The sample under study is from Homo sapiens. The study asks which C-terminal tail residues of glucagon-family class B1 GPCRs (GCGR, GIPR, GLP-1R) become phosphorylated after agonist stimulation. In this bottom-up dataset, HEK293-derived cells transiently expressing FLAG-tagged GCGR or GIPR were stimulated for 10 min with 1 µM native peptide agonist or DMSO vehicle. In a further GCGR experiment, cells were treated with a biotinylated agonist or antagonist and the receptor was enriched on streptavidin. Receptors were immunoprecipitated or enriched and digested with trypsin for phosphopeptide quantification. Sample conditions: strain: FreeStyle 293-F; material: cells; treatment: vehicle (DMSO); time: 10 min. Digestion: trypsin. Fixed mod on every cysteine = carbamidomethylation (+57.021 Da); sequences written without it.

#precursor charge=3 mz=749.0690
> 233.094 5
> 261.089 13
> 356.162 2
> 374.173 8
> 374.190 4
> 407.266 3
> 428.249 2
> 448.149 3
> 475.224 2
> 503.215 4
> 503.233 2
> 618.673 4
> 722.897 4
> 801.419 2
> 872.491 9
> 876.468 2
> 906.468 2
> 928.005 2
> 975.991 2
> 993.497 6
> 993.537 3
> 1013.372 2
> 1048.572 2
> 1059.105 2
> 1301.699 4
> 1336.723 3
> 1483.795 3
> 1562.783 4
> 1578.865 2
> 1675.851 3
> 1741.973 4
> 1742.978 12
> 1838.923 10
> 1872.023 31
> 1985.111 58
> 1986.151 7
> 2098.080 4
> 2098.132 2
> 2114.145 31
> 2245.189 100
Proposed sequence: MELEGKLEALREYLYFLK
Posterior probability: 0.99
Other contenders: n/a
PTMs: none; Molecular formula: C105H165N23O29S; Error: -0.6 ppm; Backbone bonds with an ion: 9 of 17; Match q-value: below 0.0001; Taxon: Homo sapiens; Observed mass: 2244.185 Da; Order not fixed by the main ion series: G5-L7, E8-Y13, L17-K18
Assignments:
ion	m/z
a_2	233.094
b_2	261.089
b_3-H2O	356.162
b_3	374.173
y_3	407.266
internal-LEGK	428.249
b_4	503.215
y_11²⁺	722.897
b_7	801.419
y_15-NH3²⁺	928.005
b_16²⁺	993.497
y_17-H2O²⁺	1048.572
b_13	1562.783
b_14	1675.851
y_14	1742.978
b_15	1838.923
y_15	1872.023
y_16	1985.111
y_17	2114.145
prec	2245.189